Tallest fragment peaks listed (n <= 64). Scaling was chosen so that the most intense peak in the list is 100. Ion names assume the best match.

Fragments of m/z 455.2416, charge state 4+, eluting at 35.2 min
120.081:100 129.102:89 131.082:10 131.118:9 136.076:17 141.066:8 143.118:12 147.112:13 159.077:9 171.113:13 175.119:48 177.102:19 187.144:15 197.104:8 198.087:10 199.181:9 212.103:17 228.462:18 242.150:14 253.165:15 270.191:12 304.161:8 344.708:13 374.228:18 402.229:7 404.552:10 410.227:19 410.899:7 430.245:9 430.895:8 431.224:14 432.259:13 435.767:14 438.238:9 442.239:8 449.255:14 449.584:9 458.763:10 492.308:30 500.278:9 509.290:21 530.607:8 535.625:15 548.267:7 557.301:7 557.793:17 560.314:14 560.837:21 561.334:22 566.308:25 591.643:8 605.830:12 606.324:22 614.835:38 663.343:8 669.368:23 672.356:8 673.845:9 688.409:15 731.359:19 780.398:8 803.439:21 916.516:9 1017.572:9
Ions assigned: [(120.081, "immonium F"), (131.082, "GT-28 internal"), (141.066, "GT-18 internal"), (143.118, "a2"), (159.077, "GT internal"), (171.113, "b2"), (175.119, "y1"), (212.103, "NP internal"), (304.161, "y2"), (344.708, "y5(2+)"), (402.229, "y6(2+)"), (410.227, "y10(3+)"), (432.259, "y3"), (458.763, "y7(2+)"), (500.278, "y8-18(2+)"), (509.290, "y8(2+)"), (557.301, "y9-18(2+)"), (557.793, "y9-17(2+)"), (560.314, "y4"), (566.308, "y9(2+)"), (605.830, "y10-18(2+)"), (606.324, "y10-17(2+)"), (614.835, "y10(2+)"), (663.343, "y11-17(2+)"), (688.409, "y5"), (803.439, "y6"), (916.516, "y7"), (1017.572, "y8")]
Putative peptide: LGTGFNPNTLDKQKER
Certainty: confident, 99%
Lower-ranked matches: none close
Elemental formula: C78H128N24O26
Theoretical neutral mass: 1816.9432 Da
Mass error: -3.2 ppm
Backbone bonds with an ion: 11 of 15
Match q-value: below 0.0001
Source protein: Dedicator of cytokinesis protein 7 (DOCK7, Q96N67)
Protein positions: 134-149
Stretches of unproven order: L1-G2, T3-N6

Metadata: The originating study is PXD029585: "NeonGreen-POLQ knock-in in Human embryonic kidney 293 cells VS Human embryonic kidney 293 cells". The material is from Homo sapiens. Nuclear extracts (5 mg) immunoprecipitated with mNeonGreen-Trap magnetic agarose beads, on-bead trypsin/LysC digestion, C18 StageTip desalting; label-free nanoLC-MS/MS on Orbitrap Exploris 480. Experimental condition: strain: HEK-293T; material: nuclear extract; extract: mNeonGreen-Trap immunoprecipitation. Enzyme used for proteolysis: trypsin. Peptides were fragmented with HCD and the spectra were recorded on Orbitrap Exploris 480.